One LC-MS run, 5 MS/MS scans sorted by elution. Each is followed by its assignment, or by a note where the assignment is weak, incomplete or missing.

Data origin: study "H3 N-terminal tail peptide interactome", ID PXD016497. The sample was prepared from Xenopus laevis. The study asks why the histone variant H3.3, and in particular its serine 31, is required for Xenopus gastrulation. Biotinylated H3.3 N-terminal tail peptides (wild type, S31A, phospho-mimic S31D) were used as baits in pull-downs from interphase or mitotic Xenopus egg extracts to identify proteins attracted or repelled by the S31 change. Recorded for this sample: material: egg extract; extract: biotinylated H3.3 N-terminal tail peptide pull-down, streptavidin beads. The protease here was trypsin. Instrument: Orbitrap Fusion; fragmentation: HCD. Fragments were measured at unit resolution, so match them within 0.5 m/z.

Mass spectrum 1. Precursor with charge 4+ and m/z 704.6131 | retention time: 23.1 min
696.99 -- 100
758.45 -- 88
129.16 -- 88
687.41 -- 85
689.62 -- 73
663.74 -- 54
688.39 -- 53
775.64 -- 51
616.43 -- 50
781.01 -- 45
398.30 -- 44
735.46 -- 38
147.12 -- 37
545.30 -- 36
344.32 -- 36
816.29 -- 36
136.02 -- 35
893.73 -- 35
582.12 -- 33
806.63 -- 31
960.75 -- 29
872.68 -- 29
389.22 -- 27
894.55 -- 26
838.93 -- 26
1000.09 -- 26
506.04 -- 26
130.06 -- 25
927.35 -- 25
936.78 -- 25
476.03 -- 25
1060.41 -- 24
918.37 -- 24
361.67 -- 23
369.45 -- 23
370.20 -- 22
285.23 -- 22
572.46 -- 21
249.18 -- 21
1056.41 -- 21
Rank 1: KGVLPDQGVYNKPTDEEQEAALKER selected as M+1 (90%)
Calculated monoisotopic mass: 2813.4196 Da
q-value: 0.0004
Precursor neutral mass: 2814.423 Da (M+1 peak)
Fragment annotation:
136.02  imm. Y
285.23  b3
344.32  y6^2+
398.30  b4
506.04  y13^3+
545.30  y4
616.43  y5
687.41  y6
758.45  y13^2+
806.63  y21^3+ or b15^2+
816.29  y7
960.75  y16^2+
1000.09  b18^2+

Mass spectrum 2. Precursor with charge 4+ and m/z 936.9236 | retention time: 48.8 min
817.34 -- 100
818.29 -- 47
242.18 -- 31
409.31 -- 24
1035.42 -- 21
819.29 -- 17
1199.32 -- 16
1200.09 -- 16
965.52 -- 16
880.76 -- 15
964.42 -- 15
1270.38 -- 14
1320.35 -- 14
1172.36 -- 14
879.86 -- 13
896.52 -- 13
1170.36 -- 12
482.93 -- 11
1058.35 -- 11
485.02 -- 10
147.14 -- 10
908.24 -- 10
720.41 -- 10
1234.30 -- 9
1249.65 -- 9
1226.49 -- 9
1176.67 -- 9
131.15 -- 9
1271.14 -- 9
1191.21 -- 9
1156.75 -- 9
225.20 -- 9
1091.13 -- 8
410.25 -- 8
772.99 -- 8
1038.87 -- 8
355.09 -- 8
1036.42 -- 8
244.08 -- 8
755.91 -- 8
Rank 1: LQSPEQEEEDGEKHMNGVVEENEAAFPGENSVSK selected as M+1 (85%)
Calculated monoisotopic mass: 3742.6541 Da
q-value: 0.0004
Precursor neutral mass: 3743.665 Da (M+1 peak)
Fragment annotation:
147.14  y1
225.20  b2-NH3
242.18  b2
482.93  y9^2+
720.41  y7
817.34  y8
818.29  y8 M+1
964.42  y9
1035.42  y10
1036.42  y10 M+1

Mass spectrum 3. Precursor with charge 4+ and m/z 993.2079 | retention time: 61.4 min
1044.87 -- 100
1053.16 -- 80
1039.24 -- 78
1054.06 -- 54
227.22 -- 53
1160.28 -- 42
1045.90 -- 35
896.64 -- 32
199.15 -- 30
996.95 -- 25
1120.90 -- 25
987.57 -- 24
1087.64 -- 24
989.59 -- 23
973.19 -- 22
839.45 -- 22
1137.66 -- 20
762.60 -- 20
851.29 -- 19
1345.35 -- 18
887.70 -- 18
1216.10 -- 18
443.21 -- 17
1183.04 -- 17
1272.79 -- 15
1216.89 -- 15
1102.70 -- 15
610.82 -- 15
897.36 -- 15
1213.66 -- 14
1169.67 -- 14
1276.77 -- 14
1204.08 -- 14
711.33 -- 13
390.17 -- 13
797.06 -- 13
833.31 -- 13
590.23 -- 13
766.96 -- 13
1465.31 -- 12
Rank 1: LLVSM[Oxidation]C[Trioxidation]QGNRDENQNVNAQQAEQDAQRLYQAGEGK (35%)
Precursor neutral mass: 3968.802 Da
Fragment annotation:
199.15  a2
227.22  b2
390.17  y4
443.21  y5-H2O
610.82  y11^2+
711.33  b6
797.06  y14^2+
839.45  b7
896.64  b8 or y16^2+
897.36  y24^3+
1044.87  y28^3+
1053.16  y19^2+
1087.64  y29^3+
1102.70  y20^2+
1137.66  y30^3+
1213.66  b32^3+
1345.35  y24^2+

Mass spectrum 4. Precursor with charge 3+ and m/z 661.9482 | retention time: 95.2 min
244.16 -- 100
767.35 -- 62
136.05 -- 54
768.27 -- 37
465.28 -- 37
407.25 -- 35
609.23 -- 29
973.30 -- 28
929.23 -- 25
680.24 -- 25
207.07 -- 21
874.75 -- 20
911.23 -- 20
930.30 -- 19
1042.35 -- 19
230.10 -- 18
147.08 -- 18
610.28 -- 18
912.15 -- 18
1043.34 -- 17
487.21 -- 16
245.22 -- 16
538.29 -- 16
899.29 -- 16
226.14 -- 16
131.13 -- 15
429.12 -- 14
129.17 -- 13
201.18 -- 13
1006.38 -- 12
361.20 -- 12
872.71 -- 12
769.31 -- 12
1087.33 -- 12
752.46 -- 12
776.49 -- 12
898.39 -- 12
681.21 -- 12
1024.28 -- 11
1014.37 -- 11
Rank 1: YDDITPEDIMSAAMYPK + an aluminium ion in place of three protons (+23.958 Da) (site open) (90%)
Precursor neutral mass: 1982.823 Da
Fragment annotation:
129.17  y1-H2O
136.05  imm. Y
147.08  y1
226.14  y2-H2O
244.16  y2
407.25  y3
487.21  b8^2+
538.29  y4
609.23  y5 or b10^2+
680.24  y6
681.21  y6 M+1
767.35  y7
768.27  y7 M+1
898.39  y8
973.30  b8

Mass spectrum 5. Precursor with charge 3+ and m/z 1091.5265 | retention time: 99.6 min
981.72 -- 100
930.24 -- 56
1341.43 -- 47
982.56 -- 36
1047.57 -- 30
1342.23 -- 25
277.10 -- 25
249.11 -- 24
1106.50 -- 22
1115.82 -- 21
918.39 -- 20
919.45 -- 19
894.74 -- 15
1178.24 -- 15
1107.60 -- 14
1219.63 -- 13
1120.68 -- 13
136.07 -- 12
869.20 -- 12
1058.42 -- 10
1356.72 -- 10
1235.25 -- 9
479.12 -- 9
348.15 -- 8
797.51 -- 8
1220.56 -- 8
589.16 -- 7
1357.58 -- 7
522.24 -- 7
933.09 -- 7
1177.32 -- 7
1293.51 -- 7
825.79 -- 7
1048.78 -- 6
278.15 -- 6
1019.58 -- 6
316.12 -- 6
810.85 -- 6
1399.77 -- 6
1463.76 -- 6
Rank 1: IYAEDPDN[Deamidated]NFMPGAGPLLHLSTPPSDVFTR (25%) or IYAEDPDNN[Deamidated]FMPGAGPLLHLSTPPSDVFTR (10%)
The site of the modification is ambiguous.
Precursor neutral mass: 3271.558 Da
Fragment annotation (top candidate):
136.07  imm. Y
249.11  a2
277.10  b2
348.15  b3
522.24  y4
797.51  b15^2+
869.20  y16^2+
894.74  y25^3+
918.39  y8
981.72  y19^2+
1019.58  y9
1106.50  y10
1107.60  y10 M+1
1120.68  y21^2+
1178.24  b22^2+
1219.63  y11
1220.56  y11 M+1
1235.25  y23^2+
1293.51  b11-H2O
1341.43  y25^2+
1356.72  y12
1357.58  y12 M+1